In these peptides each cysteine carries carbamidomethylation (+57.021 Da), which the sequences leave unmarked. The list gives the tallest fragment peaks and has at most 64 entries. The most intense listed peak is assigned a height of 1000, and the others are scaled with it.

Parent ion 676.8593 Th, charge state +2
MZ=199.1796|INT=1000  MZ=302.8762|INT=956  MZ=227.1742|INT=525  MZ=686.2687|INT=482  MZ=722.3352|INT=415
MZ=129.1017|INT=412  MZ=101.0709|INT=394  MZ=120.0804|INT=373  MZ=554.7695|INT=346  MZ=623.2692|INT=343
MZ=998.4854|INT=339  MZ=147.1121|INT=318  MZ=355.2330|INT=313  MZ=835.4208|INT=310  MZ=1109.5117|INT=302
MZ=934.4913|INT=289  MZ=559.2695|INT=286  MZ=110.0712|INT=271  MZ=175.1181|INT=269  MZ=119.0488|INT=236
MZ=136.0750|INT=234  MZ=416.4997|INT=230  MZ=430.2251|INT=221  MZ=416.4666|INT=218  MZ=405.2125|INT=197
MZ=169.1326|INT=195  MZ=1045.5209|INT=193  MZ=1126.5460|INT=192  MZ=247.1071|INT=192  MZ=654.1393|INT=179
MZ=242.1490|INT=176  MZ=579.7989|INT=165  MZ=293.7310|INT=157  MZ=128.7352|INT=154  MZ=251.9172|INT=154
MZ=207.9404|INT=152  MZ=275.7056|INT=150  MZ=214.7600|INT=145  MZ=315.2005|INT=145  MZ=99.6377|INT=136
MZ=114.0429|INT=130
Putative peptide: IIQYIVEM(ox)Q(deam)AK 95%
Mods: oxidation on M8 and deamidation on Q9
Chemical formula: C61H101N13O19S
Precursor error: -1.3 ppm
Matched intensity: 54%
Bond coverage: 6 of 10
Ion assignments:
m/z 147.11: y1 +K
m/z 623.27: y5
m/z 722.34: y6 +V
m/z 835.42: y7 +I
m/z 998.49: y8 +Y
m/z 1126.55: y9 +Q
m/z 227.17: b2 +II
m/z 355.23: b3 +Q
m/z 129.10: y1-H2O
m/z 430.23: y4-CH4SO
m/z 559.27: y5-CH4SO
m/z 934.49: y8-CH4SO
m/z 1109.51: y9-NH3
m/z 554.77: y9-H2O(2+)
m/z 199.18: a2
m/z 405.21: internal IQY
m/z 101.07: imm. Q
m/z 136.08: imm. Y

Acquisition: Taxon: Mus musculus. Sample conditions: genotype: wild type; treatment: anti-MCCA antibody pull-down. Digestion protease: trypsin. Note that the data were acquired on Q Exactive with HCD fragmentation.